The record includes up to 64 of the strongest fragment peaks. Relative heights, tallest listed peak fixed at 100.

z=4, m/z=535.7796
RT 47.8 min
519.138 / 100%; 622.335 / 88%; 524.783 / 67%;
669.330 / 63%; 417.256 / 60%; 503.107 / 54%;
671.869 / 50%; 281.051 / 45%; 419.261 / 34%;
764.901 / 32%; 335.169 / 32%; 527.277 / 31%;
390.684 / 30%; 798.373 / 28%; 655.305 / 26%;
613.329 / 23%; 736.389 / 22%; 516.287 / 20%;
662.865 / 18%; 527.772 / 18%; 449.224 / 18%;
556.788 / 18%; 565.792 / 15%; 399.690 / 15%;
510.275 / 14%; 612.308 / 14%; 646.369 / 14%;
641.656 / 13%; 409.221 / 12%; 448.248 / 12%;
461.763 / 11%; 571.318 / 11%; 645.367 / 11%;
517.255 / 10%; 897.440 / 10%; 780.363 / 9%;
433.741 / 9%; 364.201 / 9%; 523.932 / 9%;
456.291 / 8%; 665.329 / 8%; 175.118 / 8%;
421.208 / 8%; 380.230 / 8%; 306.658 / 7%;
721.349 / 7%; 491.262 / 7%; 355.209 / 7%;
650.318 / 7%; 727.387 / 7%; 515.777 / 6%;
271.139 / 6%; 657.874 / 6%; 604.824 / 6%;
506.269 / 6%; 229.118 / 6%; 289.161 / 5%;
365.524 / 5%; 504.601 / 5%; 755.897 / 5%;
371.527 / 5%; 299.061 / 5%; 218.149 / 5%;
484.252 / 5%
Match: RVSIDKDNTTIVEGAGEHAK
Chance of being right: 99%
Other possibilities: none in contention
Modifications: none; Chemical formula: C89H150N28O33; Matched intensity: 50%; Backbone bonds with an ion: 13 of 19; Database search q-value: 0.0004; Measured neutral mass: 2139.089 Da; Order not fixed by the main ion series: R1-I4, D7-T10
Fragment assignments:
- y2, 218.149
- internal ID, 229.118
- y5 2+, 271.139
- y6 2+, 306.658
- y7 2+, 335.169
- y3, 355.209
- y8-H2O 2+, 390.684
- y8 2+, 399.690
- b12 3+, 448.248
- y9 2+, 449.224
- b4, 456.291
- y4, 484.252
- b13 3+, 491.262
- b14 3+, 510.275
- y15 3+, 523.932
- b10-H2O 2+, 556.788
- b10 2+, 565.792
- b5, 571.318
- y6, 612.308
- b11-H2O 2+, 613.329
- b11 2+, 622.335
- b18 3+, 641.656
- b12-H2O 2+, 662.865
- b19 3+, 665.329
- y7, 669.330
- b12 2+, 671.869
- y14 2+, 721.349
- b13-H2O 2+, 727.387
- b13 2+, 736.389
- b14-H2O 2+, 755.897
- b14 2+, 764.901
- y8-H2O, 780.363
- y8, 798.373
- y9, 897.440

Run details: Sample details: organism: acid mine drainage microbial community; material: biofilm; time: time point 0; setting: laboratory bioreactor, 40 °C, aerobic. Digestion was done with trypsin. The mass spectrometer used was LTQ Orbitrap Velos, with CID as the fragmentation method.